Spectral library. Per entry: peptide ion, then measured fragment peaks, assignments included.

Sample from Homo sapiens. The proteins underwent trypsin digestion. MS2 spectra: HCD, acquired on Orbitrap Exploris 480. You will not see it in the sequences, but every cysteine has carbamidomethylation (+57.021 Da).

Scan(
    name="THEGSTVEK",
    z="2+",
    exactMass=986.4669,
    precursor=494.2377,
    peakList=[(110.07,16,"H immonium"),(115.09,2),(122.07,2),(129.10,21,"y1-H2O+"),(130.09,17,"y1-NH3+"),(136.08,3),(147.11,31,"y1+"),(166.06,10),(167.09,18),(193.11,2),(195.09,25),(204.07,4),(211.12,12,"a2+"),(221.10,6,"b2-H2O+"),(222.09,16),(239.11,90,"b2+"),(240.14,6),(258.14,22,"y2-H2O+"),(267.11,6,"internal HE"),(276.15,20,"y2+"),(339.13,3),(350.14,4,"b3-H2O+"),(357.14,4),(368.15,23,"b3+"),(375.15,2),(375.22,6,"y3+"),(425.17,4,"b4+"),(428.21,2),(434.71,3,"y8-H2O++"),(438.20,4),(443.71,66,"y8++"),(446.22,3),(454.71,3),(456.21,8),(463.71,4),(467.72,4),(472.22,2),(474.22,3),(485.23,12,"precursor-H2O++"),(512.21,4,"b5+"),(563.30,3,"y5+"),(567.25,2),(573.31,2),(577.24,7),(585.26,3,"a6+"),(593.26,2),(595.24,11,"b6-H2O+"),(603.26,3),(611.28,4),(613.26,12,"b6+"),(620.32,35,"y6+"),(666.32,2),(676.31,3),(684.33,4,"a7+"),(694.31,14,"b7-H2O+"),(712.32,14,"b7+"),(731.35,18,"y7-H2O+"),(740.31,4),(749.36,100,"y7+"),(823.36,5,"b8-H2O+"),(841.37,12,"b8+"),(847.38,3),(859.38,3),(886.42,3,"y8+")]
)
Confidence: near certain

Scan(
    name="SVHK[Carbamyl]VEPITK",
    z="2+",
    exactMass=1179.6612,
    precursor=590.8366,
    peakList=[(110.07,26,"H immonium"),(129.10,17,"y1-H2O+"),(130.09,7,"y1-NH3+"),(147.11,18,"y1+"),(155.09,3),(159.11,17,"a2+"),(175.12,5),(183.15,3),(187.11,5,"b2+"),(227.68,5),(230.15,8,"y2-H2O+"),(248.16,39,"y2+"),(266.16,4),(306.16,9,"b3-H2O+"),(324.17,24,"b3+"),(341.19,11),(370.94,3),(408.24,3),(410.72,4,"b7++"),(452.26,3),(458.29,28,"y4+"),(476.28,47),(478.24,4,"b4-NH3+"),(488.78,4,"y8-H2O++"),(489.27,37,"y8-NH3++"),(495.27,13,"b4+"),(497.79,55,"y8++"),(517.78,4,"b9++"),(537.27,4,"internal HK[Carbamyl]VE"),(547.31,5),(558.25,4),(560.33,3),(564.82,3),(569.22,3),(569.24,2),(569.33,100,"y5-H2O+"),(573.31,3),(582.32,38,"precursor-NH3++"),(587.34,11,"y5+"),(594.33,9,"b5+"),(680.37,7),(686.41,33,"y6+"),(694.61,3),(706.36,4,"b6-NH3+"),(723.37,18,"b6+"),(747.41,3),(814.50,20),(840.48,9,"y7-NH3+"),(857.52,14,"y7+"),(890.50,6),(933.51,7,"b8+"),(950.42,3),(951.58,6),(977.52,4),(994.56,7,"y8+"),(1200.20,3)]
)
Confidence: very likely